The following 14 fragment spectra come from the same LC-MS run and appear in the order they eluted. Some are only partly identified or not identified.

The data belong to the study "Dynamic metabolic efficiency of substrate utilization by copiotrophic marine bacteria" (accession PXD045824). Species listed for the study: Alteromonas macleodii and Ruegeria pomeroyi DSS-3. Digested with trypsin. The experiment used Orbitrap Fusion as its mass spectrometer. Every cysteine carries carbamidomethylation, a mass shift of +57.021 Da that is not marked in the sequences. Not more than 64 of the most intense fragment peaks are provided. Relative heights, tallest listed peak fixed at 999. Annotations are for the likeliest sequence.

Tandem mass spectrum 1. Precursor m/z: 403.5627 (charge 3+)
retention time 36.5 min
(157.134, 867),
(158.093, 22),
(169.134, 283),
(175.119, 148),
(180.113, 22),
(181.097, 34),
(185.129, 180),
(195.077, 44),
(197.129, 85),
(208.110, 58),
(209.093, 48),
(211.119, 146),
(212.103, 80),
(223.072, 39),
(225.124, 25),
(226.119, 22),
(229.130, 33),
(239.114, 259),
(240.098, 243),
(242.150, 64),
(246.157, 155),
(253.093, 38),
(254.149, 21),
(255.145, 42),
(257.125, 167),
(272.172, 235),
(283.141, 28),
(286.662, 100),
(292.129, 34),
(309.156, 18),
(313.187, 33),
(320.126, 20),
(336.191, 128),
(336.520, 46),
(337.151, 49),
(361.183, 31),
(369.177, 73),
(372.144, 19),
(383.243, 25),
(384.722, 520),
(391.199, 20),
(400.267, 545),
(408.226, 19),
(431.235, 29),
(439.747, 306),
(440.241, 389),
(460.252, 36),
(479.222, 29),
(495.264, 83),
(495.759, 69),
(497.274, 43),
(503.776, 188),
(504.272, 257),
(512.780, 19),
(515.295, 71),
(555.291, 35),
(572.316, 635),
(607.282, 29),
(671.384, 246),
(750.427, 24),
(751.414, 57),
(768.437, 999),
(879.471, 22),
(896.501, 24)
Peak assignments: y1 (175.119); y2 (272.172); y3 (400.267); y4 (515.295); y5 (572.316); y5^2+ (286.662); y6 (671.384); y7 (768.437); y7^2+ (384.722); y8 (896.501); y9^2+ (512.780); b2 (185.129); b3 (313.187); y1-NH3 (158.093); y2-NH3 (255.145); y3-NH3 (383.243); y5-NH3 (555.291); y7-H2O (750.427); y7-NH3 (751.414); y8-NH3 (879.471); y8-H2O^2+ (439.747); y8-NH3^2+ (440.241); y9-H2O^2+ (503.776); y9-NH3^2+ (504.272); b9-H2O^2+ (460.252); a2 (157.134); int PV-CO (169.134); int PV (197.129); int QP (226.119); int QQ-CO (229.130); int LQ (242.150); int PVG (254.149); int QQ (257.125); int PVGD (369.177); int PVGDK (497.274)
Suggested sequence: ALQQPVGDKPR
Match confidence: 99%

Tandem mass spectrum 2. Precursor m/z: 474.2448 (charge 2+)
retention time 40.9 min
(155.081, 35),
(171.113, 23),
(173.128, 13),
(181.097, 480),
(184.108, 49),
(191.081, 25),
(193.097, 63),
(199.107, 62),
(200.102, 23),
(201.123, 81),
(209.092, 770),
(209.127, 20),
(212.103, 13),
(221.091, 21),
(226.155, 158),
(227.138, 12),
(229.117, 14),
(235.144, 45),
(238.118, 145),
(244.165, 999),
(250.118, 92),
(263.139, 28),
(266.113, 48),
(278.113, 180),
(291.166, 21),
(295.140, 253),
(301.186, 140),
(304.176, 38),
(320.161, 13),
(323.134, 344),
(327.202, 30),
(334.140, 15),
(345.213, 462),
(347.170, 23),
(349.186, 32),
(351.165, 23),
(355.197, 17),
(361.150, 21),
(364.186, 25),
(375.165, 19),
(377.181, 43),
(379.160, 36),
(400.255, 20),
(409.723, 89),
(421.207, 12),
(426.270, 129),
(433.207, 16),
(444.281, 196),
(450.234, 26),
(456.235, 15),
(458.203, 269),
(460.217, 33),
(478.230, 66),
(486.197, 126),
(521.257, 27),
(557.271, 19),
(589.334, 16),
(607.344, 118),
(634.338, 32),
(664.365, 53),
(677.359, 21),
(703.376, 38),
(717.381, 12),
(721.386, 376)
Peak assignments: y2 (244.165); y3 (345.213); y4 (444.281); y5 (607.344); y5^2+ (304.176); y6 (664.365); y7 (721.386); y8^2+ (409.723); y2-H2O (226.155); y2-NH3 (227.138); y3-H2O (327.202); y4-H2O (426.270); y5-H2O (589.334); y7-H2O (703.376); b2-H2O (209.092); b3-H2O (266.113); b4-H2O (323.134); b5-H2O (486.197); a2 (199.107); int PG (155.081); int VT-CO (173.128); int GY-CO (193.097); int VT (201.123); int PGG (212.103); int GY (221.091); int YV-CO (235.144); int YV (263.139); int GGY (278.113); int GYV (320.161); int YVT (364.186); int PGGY (375.165); int GGYV (377.181); int GYVT (421.207)
Suggested sequence: EPGGYVTPK
Match confidence: 99%

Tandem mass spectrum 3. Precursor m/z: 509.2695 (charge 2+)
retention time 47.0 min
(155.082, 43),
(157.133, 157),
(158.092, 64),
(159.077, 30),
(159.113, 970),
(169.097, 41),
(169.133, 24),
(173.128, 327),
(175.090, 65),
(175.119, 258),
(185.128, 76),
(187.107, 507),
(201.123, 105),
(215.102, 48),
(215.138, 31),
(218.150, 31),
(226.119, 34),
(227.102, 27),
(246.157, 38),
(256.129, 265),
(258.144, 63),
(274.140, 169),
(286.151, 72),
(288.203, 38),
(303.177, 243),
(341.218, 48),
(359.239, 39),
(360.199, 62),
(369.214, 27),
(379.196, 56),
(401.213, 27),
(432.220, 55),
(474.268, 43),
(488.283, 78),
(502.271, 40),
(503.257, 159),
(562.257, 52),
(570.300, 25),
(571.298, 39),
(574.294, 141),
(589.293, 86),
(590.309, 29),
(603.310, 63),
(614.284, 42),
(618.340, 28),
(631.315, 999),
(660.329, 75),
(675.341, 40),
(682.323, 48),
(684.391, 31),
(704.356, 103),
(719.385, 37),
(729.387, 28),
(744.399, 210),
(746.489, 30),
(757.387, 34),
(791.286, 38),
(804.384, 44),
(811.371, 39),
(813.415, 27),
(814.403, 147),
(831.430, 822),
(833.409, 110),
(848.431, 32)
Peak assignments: y1 (175.119); y2 (303.177); y3 (432.220); y4 (503.257); y5 (574.294); y6 (631.315); y7 (744.399); y8 (831.430); b2 (187.107); b3 (274.140); y1-NH3 (158.092); y2-NH3 (286.151); y6-NH3 (614.284); y8-H2O (813.415); y8-NH3 (814.403); b2-H2O (169.097); b3-H2O (256.129); b4-H2O (369.214); a2 (159.113); int SL-CO (173.128); int SL (201.123); int SLG (258.144)
Suggested sequence: SVSLGAAEQR
Match confidence: 99%
Probable co-eluting peptide: AMGPADEVAR, 2+, precursor 508.75. Ions: y2 (246.157); y4 (474.268); y5 (589.293); y6 (660.329); y7 (757.387)

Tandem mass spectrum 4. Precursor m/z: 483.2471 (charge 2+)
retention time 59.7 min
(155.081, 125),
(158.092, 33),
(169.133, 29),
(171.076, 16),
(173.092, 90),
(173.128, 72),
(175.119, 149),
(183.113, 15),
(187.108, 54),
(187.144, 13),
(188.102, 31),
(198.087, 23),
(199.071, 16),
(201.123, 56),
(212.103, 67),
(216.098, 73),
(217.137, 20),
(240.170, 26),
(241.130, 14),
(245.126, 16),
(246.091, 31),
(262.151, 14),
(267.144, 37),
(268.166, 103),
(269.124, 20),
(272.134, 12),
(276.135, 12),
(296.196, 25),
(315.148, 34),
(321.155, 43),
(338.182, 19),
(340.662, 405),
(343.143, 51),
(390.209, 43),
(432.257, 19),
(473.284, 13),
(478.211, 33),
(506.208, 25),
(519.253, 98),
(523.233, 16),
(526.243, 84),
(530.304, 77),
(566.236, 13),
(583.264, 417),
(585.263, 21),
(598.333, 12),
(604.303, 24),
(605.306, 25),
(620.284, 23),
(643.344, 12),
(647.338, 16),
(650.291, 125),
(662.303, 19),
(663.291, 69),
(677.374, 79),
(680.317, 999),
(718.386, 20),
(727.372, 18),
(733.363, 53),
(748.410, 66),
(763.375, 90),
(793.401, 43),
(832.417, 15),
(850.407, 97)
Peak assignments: y1 (175.119); y2 (338.182); y4 (526.243); y5 (583.264); y6 (680.317); y6^2+ (340.662); y7 (793.401); b2 (173.092); y1-NH3 (158.092); y2-NH3 (321.155); y5-NH3 (566.236); y6-NH3 (663.291); b2-H2O (155.081); b3-H2O (268.166); int PGG (212.103); int GGM (246.091); int PGGM (343.143); int PGGMY (506.208)
Suggested sequence: ATIPGGMYR
Match confidence: 99%

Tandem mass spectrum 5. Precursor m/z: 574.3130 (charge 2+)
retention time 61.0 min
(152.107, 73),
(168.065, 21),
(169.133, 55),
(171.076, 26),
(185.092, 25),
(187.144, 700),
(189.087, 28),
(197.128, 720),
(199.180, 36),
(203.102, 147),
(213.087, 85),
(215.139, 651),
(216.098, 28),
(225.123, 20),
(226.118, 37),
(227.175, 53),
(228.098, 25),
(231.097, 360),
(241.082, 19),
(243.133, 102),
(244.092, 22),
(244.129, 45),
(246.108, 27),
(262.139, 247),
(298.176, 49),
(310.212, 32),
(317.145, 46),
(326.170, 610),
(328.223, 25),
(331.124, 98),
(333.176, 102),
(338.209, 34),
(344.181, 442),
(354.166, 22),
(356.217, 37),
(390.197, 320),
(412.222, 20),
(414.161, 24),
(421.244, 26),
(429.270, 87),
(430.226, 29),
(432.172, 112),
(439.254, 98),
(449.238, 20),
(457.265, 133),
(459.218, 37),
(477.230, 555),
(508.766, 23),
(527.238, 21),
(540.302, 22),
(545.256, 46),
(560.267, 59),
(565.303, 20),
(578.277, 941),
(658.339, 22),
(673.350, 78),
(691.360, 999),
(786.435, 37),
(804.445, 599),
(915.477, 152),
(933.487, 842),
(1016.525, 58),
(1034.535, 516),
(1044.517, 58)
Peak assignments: y2 (262.139); y3 (333.176); y4 (390.197); y5 (477.230); y6 (578.277); y7 (691.360); y8 (804.445); y9 (933.487); y10 (1034.535); b2 (215.139); b3 (344.181); b4 (457.265); y2-H2O (244.129); y5-H2O (459.218); y6-H2O (560.267); y7-H2O (673.350); y8-H2O (786.435); y9-H2O (915.477); y10-H2O (1016.525); y10-H2O^2+ (508.766); b2-H2O (197.128); b3-H2O (326.170); b4-H2O (439.254); a2 (187.144); a4 (429.270); prec-H2O^2+ (565.303); int TS-H2O (171.076); int TS (189.087); int IL-CO (199.180); int TE-CO (203.102); int TE-H2O (213.087); int SGA (216.098); int EI-H2O (225.123); int IL (227.175); int TSG-H2O (228.098); int TE (231.097); int EI (243.133); int GAD (244.092); int TSG (246.108); int ILT-H2O (310.212); int TSGA (317.145); int ILT (328.223); int SGAD (331.124); int EIL-H2O (338.209); int EIL (356.217)
Suggested sequence: ITEILTSGADK
Match confidence: 99%

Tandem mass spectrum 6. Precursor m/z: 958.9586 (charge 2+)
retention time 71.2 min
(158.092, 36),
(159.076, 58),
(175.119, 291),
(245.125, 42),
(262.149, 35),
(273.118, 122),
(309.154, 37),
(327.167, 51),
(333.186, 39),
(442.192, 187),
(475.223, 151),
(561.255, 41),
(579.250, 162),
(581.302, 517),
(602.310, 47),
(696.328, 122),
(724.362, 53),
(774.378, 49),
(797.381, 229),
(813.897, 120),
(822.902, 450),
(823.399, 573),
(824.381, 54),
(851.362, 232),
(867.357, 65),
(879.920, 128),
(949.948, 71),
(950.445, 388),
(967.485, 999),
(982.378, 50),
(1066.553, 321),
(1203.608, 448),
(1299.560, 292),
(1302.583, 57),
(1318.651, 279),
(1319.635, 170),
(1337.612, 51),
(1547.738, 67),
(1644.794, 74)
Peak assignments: y1 (175.119); y2 (262.149); y3 (333.186); y5 (581.302); y6 (696.328); y7 (797.381); y9 (967.485); y10 (1066.553); y11 (1203.608); y11^2+ (602.310); y12 (1318.651); y14 (1547.738); y14^2+ (774.378); y15 (1644.794); y15^2+ (822.902); y16^2+ (879.920); b2 (159.076); b3 (273.118); b8 (851.362); y1-NH3 (158.092); y15-H2O^2+ (813.897); a3 (245.125); prec-H2O^2+ (949.948); int PTQ-H2O (309.154); int PTQ (327.167); int PTQD (442.192); int PTQDH (579.250); y15^2+ iso1 (823.399)
Suggested sequence: SANPTQDHVGLTDTFASR
Match confidence: 99%

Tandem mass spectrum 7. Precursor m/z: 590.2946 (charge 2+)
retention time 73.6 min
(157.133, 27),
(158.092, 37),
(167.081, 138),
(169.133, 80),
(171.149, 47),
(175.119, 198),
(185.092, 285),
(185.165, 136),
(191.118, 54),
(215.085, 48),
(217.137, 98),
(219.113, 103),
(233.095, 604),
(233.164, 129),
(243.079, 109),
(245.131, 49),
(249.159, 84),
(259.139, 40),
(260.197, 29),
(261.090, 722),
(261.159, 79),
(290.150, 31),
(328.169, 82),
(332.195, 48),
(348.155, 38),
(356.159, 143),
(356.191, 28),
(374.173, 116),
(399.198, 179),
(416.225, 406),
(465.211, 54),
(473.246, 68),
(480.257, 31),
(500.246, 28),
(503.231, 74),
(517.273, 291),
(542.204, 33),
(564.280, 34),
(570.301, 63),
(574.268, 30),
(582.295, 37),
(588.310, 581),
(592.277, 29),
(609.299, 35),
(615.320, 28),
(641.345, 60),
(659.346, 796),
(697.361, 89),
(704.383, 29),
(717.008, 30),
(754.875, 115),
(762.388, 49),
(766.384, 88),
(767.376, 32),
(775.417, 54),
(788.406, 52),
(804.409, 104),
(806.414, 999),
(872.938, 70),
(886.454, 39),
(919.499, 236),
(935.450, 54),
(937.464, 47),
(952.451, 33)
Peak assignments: y1 (175.119); y4 (416.225); y5 (517.273); y5^2+ (259.139); y6 (588.310); y7 (659.346); y8 (806.414); y9 (919.499); b2 (261.090); b3 (374.173); b5 (592.277); y1-NH3 (158.092); y4-NH3 (399.198); y5-NH3 (500.246); y6-H2O (570.301); y8-H2O (788.406); b2-H2O (243.079); b4-H2O (503.231); b5-H2O (574.268); a2 (233.095); int PS-H2O (167.081); int PS (185.092); int FA-CO (191.118); int MI-CO (217.137); int FA (219.113); int IF-CO (233.164); int MI (245.131); int IF (261.159); int FAA (290.150); int IFA (332.195)
Suggested sequence: EMIFAATPSGR
Match confidence: 99%

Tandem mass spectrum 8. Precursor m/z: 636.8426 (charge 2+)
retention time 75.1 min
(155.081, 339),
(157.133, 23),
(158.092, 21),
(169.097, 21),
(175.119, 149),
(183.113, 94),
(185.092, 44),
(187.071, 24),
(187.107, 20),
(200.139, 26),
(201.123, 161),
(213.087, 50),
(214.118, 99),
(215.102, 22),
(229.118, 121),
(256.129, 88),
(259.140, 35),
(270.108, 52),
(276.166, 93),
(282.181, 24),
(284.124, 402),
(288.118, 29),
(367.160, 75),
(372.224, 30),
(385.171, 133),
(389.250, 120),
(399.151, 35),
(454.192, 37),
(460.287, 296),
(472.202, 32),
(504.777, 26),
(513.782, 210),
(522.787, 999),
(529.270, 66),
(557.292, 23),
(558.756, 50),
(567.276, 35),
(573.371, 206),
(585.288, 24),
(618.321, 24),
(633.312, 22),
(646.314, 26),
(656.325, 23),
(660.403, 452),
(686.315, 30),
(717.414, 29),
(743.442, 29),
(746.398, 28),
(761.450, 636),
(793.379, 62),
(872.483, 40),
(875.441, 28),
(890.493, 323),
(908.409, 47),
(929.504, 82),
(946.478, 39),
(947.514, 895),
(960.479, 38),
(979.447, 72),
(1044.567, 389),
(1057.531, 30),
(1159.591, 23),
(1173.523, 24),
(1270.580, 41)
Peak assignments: y1 (175.119); y2 (276.166); y3 (389.250); y4 (460.287); y5 (573.371); y6 (660.403); y7 (761.450); y8 (890.493); y9 (947.514); y10 (1044.567); y10^2+ (522.787); y11 (1159.591); b2 (229.118); y1-NH3 (158.092); y2-NH3 (259.140); y3-NH3 (372.224); y7-H2O (743.442); y8-H2O (872.483); y9-H2O (929.504); y10-H2O^2+ (513.782); a2 (201.123); int PG (155.081); int DP-CO (185.092); int GE (187.071); int DP (213.087); int DPG (270.108); int PGE (284.124); int GET (288.118); int PGET (385.171); int DPGE (399.151); int PGETS (472.202); int PGETSL (585.288)
Suggested sequence: LDPGETSLALTR
Match confidence: 99%

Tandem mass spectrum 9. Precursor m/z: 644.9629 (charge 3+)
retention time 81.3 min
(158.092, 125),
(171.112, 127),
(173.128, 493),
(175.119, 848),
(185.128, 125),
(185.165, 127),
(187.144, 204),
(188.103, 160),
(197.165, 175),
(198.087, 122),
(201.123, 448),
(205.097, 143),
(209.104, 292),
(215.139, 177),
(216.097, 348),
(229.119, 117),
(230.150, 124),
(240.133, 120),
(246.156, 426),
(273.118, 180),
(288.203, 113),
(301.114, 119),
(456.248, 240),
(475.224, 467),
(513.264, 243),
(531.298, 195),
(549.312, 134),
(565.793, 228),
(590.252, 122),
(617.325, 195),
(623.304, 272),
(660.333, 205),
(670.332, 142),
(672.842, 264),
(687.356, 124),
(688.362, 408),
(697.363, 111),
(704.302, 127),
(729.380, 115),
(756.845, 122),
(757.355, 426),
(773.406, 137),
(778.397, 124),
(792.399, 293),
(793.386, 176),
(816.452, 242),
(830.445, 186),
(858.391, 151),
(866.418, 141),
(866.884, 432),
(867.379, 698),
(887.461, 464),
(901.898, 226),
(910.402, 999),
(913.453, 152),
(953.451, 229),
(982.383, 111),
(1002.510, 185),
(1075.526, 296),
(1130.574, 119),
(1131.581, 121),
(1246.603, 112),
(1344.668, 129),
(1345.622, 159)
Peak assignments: y1 (175.119); y4 (475.224); y5 (590.252); y8 (982.383); y13^2+ (756.845); y15^2+ (866.884); y16^2+ (910.402); b2 (201.123); y1-NH3 (158.092); y2-NH3 (273.118); b3-H2O (240.133); a2 (173.128); a3 (230.150); int NDA (301.114); y15^2+ iso1 (867.379)
Suggested sequence: ISGYGRFGLDYNDANDR
Match confidence: 50%
Could also be: LSGYGRFGLDYNDANDR - 50%

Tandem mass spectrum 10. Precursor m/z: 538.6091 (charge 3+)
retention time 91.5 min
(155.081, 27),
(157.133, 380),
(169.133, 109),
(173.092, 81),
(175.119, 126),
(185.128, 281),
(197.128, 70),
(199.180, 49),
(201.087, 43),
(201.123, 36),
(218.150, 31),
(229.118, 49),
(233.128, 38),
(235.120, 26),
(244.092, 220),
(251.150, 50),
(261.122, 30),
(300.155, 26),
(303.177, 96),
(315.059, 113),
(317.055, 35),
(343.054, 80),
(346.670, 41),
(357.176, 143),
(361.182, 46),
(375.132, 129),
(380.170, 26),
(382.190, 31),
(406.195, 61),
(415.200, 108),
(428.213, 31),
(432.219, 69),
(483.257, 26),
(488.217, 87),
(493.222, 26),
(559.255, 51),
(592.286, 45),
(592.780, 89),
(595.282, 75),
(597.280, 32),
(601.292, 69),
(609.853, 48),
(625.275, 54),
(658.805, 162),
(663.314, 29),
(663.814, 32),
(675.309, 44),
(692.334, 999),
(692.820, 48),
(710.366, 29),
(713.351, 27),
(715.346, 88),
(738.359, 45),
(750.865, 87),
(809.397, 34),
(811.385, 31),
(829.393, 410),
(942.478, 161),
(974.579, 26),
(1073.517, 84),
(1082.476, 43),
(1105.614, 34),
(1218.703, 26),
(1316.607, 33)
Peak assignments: y1 (175.119); y3 (361.182); y4 (432.219); y5 (595.282); y6 (692.334); y6^2+ (346.670); y7 (829.393); y7^2+ (415.200); y8 (942.478); y9 (1073.517); y10^2+ (601.292); y11 (1316.607); y11^2+ (658.805); y12^2+ (715.346); y13^2+ (750.865); b2 (185.128); y6-NH3 (675.309); y7-H2O (811.385); y7-H2O^2+ (406.195); y10-H2O^2+ (592.286); y10-NH3^2+ (592.780); a2 (157.133); int ID-CO (201.123); int ID (229.118); int PY-CO (233.128); int HP (235.120); int DQ (244.092); int LH (251.150); int PY (261.122); int AID (300.155); int IDQ (357.176); int DQM (375.132); int MLH (382.190); int AIDQ (428.213); int IDQM (488.217)
Suggested sequence: IAIDQMLHPYAGER
Match confidence: 99%

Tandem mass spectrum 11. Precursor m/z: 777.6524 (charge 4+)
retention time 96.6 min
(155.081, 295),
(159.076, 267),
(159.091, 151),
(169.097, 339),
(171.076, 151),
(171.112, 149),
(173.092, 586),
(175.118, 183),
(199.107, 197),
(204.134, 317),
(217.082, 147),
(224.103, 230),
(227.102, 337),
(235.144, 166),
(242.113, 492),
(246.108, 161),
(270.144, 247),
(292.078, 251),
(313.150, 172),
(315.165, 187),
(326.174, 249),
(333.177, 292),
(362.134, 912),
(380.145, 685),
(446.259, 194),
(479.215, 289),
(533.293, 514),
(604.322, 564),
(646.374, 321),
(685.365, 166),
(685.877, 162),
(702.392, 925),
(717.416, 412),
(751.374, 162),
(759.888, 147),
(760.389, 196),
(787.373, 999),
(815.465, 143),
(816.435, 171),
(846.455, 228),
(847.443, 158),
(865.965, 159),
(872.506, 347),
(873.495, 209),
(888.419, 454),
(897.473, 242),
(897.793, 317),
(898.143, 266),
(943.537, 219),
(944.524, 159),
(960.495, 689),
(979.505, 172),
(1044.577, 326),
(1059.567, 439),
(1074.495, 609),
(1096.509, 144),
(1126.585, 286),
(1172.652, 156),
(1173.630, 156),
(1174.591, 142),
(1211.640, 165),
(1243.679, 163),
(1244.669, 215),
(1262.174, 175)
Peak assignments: y2 (204.134); y3 (333.177); y4 (446.259); y5 (533.293); y6 (646.374); y7 (717.416); y8 (846.455); y9 (960.495); y10 (1059.567); y11 (1172.652); y12 (1243.679); y26^3+ (897.473); b2 (173.092); y3-H2O (315.165); y22-H2O^2+ (1173.630); b2-H2O (155.081); b3-H2O (242.113); b4-H2O (313.150); int SAS (246.108); int PAT (270.144)
Suggested sequence: ATSASPATGLASQHKAQQEALVNEALSIEGK
Match confidence: 90%
Probable co-eluting peptide: DTYVWTPGQDGWK, 2+, precursor 776.86. Ions: b2 (217.082); b3 (380.145); b4 (479.215); y7 (787.373); y8 (888.419); y9 (1074.495)

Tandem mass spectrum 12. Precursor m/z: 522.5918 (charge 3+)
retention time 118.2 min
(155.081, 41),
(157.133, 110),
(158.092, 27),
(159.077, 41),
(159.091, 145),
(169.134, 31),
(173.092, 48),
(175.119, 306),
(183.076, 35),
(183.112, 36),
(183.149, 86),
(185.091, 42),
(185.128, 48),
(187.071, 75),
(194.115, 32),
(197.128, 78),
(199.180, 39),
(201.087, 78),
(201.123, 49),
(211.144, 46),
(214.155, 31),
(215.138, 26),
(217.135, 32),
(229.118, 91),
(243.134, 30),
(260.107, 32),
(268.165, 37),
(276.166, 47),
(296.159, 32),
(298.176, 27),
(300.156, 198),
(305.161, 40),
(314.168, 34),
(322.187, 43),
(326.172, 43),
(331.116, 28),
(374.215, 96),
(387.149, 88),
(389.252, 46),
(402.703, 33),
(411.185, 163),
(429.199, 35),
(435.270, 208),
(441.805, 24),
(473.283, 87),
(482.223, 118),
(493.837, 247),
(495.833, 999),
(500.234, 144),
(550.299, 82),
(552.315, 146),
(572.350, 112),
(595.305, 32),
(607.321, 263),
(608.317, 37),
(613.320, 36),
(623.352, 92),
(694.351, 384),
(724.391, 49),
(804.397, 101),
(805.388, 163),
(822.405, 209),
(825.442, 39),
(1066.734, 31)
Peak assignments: y1 (175.119); y2 (322.187); y3 (435.270); y4 (550.299); y5 (607.321); y6 (694.351); y7 (822.405); b2 (201.087); b3 (314.168); b4 (429.199); b5 (500.234); b6 (613.320); y1-NH3 (158.092); y2-NH3 (305.161); y7-H2O (804.397); y7-NH3 (805.388); y7-H2O^2+ (402.703); b2-H2O (183.076); b3-H2O (296.159); b4-H2O (411.185); b5-H2O (482.223); b6-H2O (595.305); a2 (173.092); int AI-CO (157.133); int DA-CO (159.077); int AI (185.128); int DA (187.071); int ID-CO (201.123); int ID (229.118); int MQ (260.107); int AID (300.156)
Suggested sequence: EAIDALMQSGDLFR
Match confidence: 99%
Probable co-eluting peptide: ILDPIWTTAYITR, 3+, precursor 521.62. Ions: y2 (276.166); y3 (389.252); y4 (552.315); y5 (623.352); y7 (825.442)

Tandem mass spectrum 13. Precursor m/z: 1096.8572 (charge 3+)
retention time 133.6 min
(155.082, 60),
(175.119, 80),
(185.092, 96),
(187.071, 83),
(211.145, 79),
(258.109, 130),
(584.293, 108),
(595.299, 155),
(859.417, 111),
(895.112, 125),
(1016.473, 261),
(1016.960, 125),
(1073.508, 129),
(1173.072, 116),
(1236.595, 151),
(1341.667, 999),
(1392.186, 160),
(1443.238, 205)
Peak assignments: y1 (175.119); y5 (595.299); y19^2+ (1016.473); y24^2+ (1236.595); y26^2+ (1341.667); y27^2+ (1392.186); b2 (187.071); b3 (258.109); int PL (211.145)
Suggested sequence: ADAFTTPLGAAQLGSALAMYGDQTRADAMFAR
Match confidence: 90%

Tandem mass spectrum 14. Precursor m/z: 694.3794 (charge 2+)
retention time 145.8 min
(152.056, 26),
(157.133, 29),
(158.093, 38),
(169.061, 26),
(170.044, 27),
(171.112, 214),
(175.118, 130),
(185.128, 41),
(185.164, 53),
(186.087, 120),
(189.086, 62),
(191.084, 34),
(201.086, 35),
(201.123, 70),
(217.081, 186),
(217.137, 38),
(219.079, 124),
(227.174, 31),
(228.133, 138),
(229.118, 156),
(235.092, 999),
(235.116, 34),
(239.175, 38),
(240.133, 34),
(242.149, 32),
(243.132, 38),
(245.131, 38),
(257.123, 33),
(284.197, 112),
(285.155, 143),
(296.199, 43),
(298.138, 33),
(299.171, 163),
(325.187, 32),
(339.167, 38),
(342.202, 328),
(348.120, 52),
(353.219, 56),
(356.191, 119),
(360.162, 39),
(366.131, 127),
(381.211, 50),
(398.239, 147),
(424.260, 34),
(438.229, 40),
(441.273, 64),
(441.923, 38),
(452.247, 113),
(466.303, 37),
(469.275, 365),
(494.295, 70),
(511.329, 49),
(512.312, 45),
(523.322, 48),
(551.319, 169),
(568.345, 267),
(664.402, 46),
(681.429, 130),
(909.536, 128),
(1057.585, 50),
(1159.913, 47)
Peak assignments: y2 (235.092); y3 (366.131); b2 (171.112); b3 (284.197); b4 (398.239); b5 (469.275); b6 (568.345); b7 (681.429); b9 (909.536); y2-H2O (217.081); y3-H2O (348.120); b4-NH3 (381.211); b5-NH3 (452.247); b6-NH3 (551.319); b7-NH3 (664.402); int NA-CO (158.093); int NA (186.087); int MS-CO (191.084); int LD-CO (201.123); int LM-CO (217.137); int MS (219.079); int IL (227.174); int LN (228.133); int LD (229.118); int LM (245.131); int NAV (285.155); int LNA (299.171); int ILD (342.202); int VILD (441.273)
Suggested sequence: AVLNAVILDLMSE
Match confidence: 99%